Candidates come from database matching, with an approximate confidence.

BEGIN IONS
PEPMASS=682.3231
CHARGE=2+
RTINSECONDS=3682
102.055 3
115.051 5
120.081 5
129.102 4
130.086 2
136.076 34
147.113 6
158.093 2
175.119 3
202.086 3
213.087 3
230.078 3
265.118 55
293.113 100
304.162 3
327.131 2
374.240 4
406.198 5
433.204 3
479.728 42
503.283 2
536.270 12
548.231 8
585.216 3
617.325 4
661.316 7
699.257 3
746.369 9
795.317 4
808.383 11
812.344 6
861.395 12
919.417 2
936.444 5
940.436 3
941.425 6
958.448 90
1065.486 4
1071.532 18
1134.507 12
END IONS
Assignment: YELPDENENLK (0.99)
PTMs: none | Molecular formula: C59H90N14O23 | Bonds covered: 8 of 10 | Protein's organism: Homo sapiens | Order taken from the database: Y1-E2, N9-L10
Annotation: 147.113 y1, 374.240 y3, 503.283 y4, 617.325 y5, 746.369 y6, 861.395 y7, 958.448 y8, 479.728 y8 2+, 1071.532 y9, 536.270 y9 2+, 293.113 b2, 406.198 b3, 129.102 y1-H2O, 130.086 y1-NH3, 940.436 y8-H2O, 941.425 y8-NH3, 265.118 a2, 213.087 int. PD, 585.216 int. PDENE, 699.257 int. PDENEN, 102.055 Imm-E, 136.076 Imm-Y

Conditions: The sample was prepared from Homo sapiens. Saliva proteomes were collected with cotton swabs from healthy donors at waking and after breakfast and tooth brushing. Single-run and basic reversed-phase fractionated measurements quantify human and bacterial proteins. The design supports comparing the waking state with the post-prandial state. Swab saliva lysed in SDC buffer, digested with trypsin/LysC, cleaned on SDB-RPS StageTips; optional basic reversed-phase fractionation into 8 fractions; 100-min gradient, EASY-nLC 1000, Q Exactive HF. The sample: material: saliva; clinical group: healthy; fraction: 6. The digesting enzyme was trypsin. Fragmentation was done with HCD.